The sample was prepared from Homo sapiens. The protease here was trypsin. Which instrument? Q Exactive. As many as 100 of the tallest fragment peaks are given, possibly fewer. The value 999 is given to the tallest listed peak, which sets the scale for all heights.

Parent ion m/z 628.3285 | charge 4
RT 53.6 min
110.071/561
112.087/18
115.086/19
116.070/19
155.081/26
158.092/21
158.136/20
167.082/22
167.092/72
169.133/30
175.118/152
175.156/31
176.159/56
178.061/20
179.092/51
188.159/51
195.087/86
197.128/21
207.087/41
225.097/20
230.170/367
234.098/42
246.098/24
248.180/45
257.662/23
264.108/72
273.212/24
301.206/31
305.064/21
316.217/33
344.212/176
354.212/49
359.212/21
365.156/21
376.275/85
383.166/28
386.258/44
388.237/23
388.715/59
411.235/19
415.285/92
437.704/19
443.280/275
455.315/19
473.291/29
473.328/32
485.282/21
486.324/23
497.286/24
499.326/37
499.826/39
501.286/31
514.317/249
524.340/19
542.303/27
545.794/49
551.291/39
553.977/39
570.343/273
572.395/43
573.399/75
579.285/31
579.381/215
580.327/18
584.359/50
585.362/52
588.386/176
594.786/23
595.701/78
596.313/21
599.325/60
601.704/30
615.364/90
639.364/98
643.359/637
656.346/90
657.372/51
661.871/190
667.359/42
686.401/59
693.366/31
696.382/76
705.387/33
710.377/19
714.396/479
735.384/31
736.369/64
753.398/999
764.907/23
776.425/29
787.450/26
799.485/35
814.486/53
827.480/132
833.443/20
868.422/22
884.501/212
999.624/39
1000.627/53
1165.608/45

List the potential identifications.
(+229.16)-NVAEALGHS(+79.97)PK(+229.16)DPGGGGGPVR, probability 99%

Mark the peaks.
110.071 = H immonium | 112.087 = R-NH3 immonium | 155.081 = PG internal | 158.092 = y1-NH3 | 167.092 = GH-CO internal | 169.133 = PV-CO internal | 175.118 = y1 | 195.087 = GH internal | 197.128 = PV internal | 230.170 = intact tag | 305.064 = HS(+79.97) internal | 316.217 = a1 | 344.212 = b1 | 354.212 = y3-NH3 | 383.166 = PGGGGG internal | 411.235 = y4-NH3 | 415.285 = a2 | 443.280 = b2 | 455.315 = PK(+229.16) internal | 473.291 = K(+229.16)D internal | 485.282 = y5 | 486.324 = a3 | 497.286 = b3-NH3 | 514.317 = b3 | 542.303 = y6 | 545.794 = b9-H3PO4++ | 570.343 = PK(+229.16)D internal | 594.786 = b9++ | 599.325 = y7 | 615.364 = a4 | 643.359 = b4 | 656.346 = y8 | 661.871 = y12++ | 686.401 = a5 | 696.382 = b5-H2O | 714.396 = b5 | 736.369 = y9-NH3 | 753.398 = y9 | 764.907 = y14-H3PO4++ | 799.485 = a6 | 827.480 = b6 | 868.422 = y10 | 884.501 = b7

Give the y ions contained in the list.
y1, y5, y6, y7, y8, y9, y10 and y12.

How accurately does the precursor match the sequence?
Since the calculated m/z is 628.3284, the error works out to +0.2 ppm.